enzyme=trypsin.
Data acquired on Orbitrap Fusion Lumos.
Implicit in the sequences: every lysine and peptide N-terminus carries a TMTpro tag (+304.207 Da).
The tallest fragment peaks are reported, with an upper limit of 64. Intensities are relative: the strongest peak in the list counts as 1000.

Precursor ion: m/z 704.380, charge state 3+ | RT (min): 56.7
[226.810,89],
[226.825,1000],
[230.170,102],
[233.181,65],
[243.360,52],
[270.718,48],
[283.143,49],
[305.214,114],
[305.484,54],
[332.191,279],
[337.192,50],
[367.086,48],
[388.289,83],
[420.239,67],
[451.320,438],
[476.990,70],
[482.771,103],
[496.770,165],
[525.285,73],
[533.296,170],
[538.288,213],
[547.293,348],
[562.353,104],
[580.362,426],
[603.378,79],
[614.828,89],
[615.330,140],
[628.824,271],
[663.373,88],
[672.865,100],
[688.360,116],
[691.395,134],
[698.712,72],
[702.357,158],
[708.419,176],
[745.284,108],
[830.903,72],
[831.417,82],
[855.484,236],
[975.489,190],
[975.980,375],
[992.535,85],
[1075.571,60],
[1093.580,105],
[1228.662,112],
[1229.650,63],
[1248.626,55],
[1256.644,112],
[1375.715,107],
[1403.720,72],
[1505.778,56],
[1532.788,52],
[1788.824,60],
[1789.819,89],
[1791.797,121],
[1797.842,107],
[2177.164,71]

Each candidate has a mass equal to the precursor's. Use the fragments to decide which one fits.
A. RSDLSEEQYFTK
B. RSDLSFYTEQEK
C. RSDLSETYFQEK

Option C, RSDLSETYFQEK.

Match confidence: 99%
Interpreted peaks: y1 451.32; y2 580.36; b7++ 547.29; b3++ 332.19; b8++ 628.82; y4 855.48; b7-H2O++ 538.29; y3 708.42; b6++ 496.77; b9++ 702.36; y3-NH3 691.40; tag ion 305.21; b8 1256.64; a9 1375.72; b7 1093.58; y2-H2O 562.35; b3 663.37; b6 992.54; b11++ 830.90; b9 1403.72; b7-H2O 1075.57